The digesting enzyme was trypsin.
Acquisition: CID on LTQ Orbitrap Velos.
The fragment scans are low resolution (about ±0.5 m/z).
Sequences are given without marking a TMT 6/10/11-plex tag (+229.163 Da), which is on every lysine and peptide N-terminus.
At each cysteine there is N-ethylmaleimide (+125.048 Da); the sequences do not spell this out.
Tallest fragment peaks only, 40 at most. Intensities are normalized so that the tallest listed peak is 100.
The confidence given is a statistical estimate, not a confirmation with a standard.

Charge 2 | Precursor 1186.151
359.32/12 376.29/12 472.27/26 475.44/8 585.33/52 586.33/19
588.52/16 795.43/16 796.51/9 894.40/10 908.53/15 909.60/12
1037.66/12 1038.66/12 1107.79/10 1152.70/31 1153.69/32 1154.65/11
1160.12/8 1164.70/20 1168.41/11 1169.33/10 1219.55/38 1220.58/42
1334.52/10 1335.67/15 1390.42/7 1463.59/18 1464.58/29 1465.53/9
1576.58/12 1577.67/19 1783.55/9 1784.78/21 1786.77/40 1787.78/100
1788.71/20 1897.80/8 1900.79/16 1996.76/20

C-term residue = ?
K, lysine.

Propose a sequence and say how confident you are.
EILPLIEDSSNCDIVK - confident

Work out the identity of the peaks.
376.29 y1+
475.44 y2+
588.52 y3+
1219.55 y8+
1334.52 y9+
1463.59 y10+
1576.58 y11+
1786.77 y13+
894.40 y13++
472.27 b2+
585.33 b3+
795.43 b5+
908.53 b6+
1037.66 b7+
1152.70 b8+
359.32 b1+ or y1-NH3+
586.33 b3+ isotope
796.51 b5+ isotope

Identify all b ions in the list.
b2, b3, b5, b6, b7 and b8.

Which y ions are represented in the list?
y1, y2, y3, y8, y9, y10, y11 and y13.